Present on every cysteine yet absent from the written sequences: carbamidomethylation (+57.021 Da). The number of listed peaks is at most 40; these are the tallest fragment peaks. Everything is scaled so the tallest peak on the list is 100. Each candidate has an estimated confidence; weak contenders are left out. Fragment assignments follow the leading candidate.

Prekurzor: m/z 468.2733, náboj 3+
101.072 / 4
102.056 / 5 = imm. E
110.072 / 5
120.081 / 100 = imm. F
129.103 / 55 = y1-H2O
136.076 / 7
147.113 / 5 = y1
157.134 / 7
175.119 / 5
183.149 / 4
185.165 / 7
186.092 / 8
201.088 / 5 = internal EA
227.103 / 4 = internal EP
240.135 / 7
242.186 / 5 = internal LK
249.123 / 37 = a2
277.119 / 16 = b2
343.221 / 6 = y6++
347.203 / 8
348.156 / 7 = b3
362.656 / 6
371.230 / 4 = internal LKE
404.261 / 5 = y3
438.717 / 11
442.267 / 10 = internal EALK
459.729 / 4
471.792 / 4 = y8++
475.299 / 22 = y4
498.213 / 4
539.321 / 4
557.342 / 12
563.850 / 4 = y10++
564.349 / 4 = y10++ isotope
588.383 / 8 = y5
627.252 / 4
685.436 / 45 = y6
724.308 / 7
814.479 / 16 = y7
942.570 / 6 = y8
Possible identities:
* FEALKEPLATRK, probability 0.99
PTMs: none; Molecular formula: C64H107N17O18; Precursor mass error: +0.1 ppm; Backbone bonds with an ion: 9 of 11; Stretches of unproven order: F1-E2, T10-R11

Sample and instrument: The sample was sourced from Homo sapiens. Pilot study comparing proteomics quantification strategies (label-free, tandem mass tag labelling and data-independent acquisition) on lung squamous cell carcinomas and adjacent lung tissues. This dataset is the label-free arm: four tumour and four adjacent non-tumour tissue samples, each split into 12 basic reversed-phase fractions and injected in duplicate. Recorded for this sample: material: lung tissue; clinical group: adjacent non-tumor lung; method: label-free LC-MS/MS, Q Exactive, basic reversed-phase fractionation; fraction: bRPLC fraction 09. The enzyme used for digestion was trypsin. Note that fragmentation was by HCD.